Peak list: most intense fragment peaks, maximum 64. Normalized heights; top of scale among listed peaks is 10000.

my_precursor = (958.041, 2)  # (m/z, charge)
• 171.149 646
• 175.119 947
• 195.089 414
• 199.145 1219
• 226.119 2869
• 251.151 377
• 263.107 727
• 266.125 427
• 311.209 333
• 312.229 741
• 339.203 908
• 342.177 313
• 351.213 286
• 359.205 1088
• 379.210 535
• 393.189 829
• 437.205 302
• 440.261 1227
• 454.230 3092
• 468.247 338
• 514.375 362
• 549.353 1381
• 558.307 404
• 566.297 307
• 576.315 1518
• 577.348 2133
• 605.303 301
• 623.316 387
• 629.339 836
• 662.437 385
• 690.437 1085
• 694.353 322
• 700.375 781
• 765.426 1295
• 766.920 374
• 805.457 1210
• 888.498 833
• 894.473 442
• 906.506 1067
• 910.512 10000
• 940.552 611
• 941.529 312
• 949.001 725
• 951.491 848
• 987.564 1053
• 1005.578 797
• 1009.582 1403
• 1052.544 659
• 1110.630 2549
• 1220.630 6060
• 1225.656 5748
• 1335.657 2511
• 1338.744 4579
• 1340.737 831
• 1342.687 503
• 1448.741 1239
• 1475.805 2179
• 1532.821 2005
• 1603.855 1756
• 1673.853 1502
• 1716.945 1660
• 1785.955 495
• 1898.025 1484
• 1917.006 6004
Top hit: VVLAGHLDTVPIAGNVPSR, very strong
Formula: C85H143N25O25
Backbone bonds with an ion: 13 of 18
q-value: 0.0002
Source protein: Succinyl-diaminopimelate desuccinylase (dapE3, A0ABY3YYV3)
Measured neutral mass: 1914.067 Da
Labelled peaks:
• 171.149 646 (a2)
• 175.119 947 (y1)
• 195.089 414 (int GH)
• 199.145 1219 (b2)
• 226.119 2869 (none)
• 251.151 377 (int HL)
• 263.107 727 (none)
• 266.125 427 (int AGH)
• 311.209 333 (none)
• 312.229 741 (b3)
• 339.203 908 (int PIAG)
• 342.177 313 (y3-NH3)
• 351.213 286 (none)
• 359.205 1088 (y3)
• 379.210 535 (int LAGH)
• 393.189 829 (none)
• 437.205 302 (none)
• 440.261 1227 (y4-H2O)
• 454.230 3092 (none)
• 468.247 338 (none)
• 514.375 362 (none)
• 549.353 1381 (a6)
• 558.307 404 (none)
• 566.297 307 (none)
• 576.315 1518 (none)
• 577.348 2133 (b6)
• 605.303 301 (none)
• 623.316 387 (none)
• 629.339 836 (y6)
• 662.437 385 (a7)
• 690.437 1085 (b7)
• 694.353 322 (none)
• 700.375 781 (y7)
• 765.426 1295 (none)
• 766.920 374 (y15++)
• 805.457 1210 (b8)
• 888.498 833 (b9-H2O)
• 894.473 442 (none)
• 906.506 1067 (b9)
• 910.512 10000 (y9)
• 940.552 611 (none)
• 941.529 312 (none)
• 949.001 725 (none)
• 951.491 848 (none)
• 987.564 1053 (b10-H2O)
• 1005.578 797 (b10)
• 1009.582 1403 (y10)
• 1052.544 659 (none)
• 1110.630 2549 (y11)
• 1220.630 6060 (none)
• 1225.656 5748 (y12)
• 1335.657 2511 (none)
• 1338.744 4579 (y13)
• 1340.737 831 (none)
• 1342.687 503 (none)
• 1448.741 1239 (none)
• 1475.805 2179 (y14)
• 1532.821 2005 (y15)
• 1603.855 1756 (y16)
• 1673.853 1502 (none)
• 1716.945 1660 (y17)
• 1785.955 495 (none)
• 1898.025 1484 (none)
• 1917.006 6004 (none)

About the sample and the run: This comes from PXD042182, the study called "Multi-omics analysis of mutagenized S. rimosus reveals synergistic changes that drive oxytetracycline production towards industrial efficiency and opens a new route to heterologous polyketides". This one is from Streptomyces rimosus subsp. rimosus. Sample conditions: material: cells. enzyme=trypsin. Acquired on Q Exactive HF. Fragment peaks have been charge-reduced to 1+ wherever their charge could be determined.